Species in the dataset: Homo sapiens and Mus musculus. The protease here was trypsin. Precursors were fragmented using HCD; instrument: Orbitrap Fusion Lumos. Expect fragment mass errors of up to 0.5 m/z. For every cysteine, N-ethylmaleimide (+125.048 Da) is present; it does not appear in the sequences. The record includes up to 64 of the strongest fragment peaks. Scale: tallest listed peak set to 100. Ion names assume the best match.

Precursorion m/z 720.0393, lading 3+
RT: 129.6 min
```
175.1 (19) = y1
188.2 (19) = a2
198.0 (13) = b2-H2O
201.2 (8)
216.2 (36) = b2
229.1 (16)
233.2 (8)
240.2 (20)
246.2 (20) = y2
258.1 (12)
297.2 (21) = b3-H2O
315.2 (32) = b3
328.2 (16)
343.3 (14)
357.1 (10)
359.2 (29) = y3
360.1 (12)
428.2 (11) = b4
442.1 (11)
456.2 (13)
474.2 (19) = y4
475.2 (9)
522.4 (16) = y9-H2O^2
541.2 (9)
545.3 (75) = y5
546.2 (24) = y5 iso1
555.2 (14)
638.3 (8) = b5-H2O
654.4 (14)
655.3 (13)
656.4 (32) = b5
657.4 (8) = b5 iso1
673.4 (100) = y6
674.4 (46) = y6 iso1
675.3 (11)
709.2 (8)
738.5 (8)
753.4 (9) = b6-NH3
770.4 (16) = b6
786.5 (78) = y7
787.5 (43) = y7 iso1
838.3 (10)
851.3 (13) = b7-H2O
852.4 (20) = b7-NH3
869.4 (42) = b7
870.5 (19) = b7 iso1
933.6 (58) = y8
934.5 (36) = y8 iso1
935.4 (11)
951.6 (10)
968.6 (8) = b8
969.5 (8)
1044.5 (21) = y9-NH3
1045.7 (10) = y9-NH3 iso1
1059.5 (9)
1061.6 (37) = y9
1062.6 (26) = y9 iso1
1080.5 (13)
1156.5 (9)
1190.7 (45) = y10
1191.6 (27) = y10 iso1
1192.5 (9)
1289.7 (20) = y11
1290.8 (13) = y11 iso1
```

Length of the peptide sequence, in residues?
It has 18 residues.

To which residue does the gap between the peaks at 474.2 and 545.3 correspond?
Peak-to-peak difference 71.1; matches alanine (A), residue mass 71.0.

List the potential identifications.
NTVLCNVVEQFLQADLAR - confident, 99%

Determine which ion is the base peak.
The ion y6 accounts for m/z 673.4: the last 6 residues (QADLAR), charge 1+.

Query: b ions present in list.
b2, b3, b4, b5, b6, b7 and b8.

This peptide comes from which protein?
E3 ubiquitin/ISG15 ligase TRIM25 (TRIM25, Q14258, Homo sapiens), residues 66 to 83.